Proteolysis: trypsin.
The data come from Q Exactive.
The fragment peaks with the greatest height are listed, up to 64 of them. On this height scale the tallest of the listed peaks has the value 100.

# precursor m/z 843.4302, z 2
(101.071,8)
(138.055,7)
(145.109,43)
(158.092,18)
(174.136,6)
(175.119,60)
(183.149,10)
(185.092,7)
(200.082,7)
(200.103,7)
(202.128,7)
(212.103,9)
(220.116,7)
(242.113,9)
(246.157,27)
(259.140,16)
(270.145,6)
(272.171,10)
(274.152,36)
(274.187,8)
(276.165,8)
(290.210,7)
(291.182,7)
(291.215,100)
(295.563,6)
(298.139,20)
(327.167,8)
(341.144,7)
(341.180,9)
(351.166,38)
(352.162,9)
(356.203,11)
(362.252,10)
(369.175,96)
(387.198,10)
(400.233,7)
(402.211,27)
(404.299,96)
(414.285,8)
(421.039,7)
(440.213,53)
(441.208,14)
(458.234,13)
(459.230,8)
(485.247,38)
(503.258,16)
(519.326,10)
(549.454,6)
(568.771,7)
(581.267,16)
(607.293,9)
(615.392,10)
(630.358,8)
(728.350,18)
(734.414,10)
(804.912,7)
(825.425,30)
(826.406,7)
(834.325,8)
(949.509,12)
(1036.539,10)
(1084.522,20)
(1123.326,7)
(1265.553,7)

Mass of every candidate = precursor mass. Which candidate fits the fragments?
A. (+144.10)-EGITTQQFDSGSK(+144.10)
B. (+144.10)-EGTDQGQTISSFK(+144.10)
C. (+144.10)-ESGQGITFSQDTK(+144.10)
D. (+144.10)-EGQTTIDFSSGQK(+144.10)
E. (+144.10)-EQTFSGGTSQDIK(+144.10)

The answer is E. Matching the b and y ions to the spectrum gives 2 for A, 2 for B, 2 for C, 3 for D and 9 for E.

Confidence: 0.99
Ions assigned: {"101.071": "immonium Q", "145.109": "tag ion", "246.157": "a1+", "274.152": "b1+", "274.187": "y1-NH3+", "291.215": "y1+", "402.211": "b2+", "404.299": "y2+", "485.247": "b3-H2O+", "503.258": "b3+", "519.326": "y3+", "630.358": "y4-NH3+", "734.414": "y5+", "949.509": "y8+", "1036.539": "y9+"}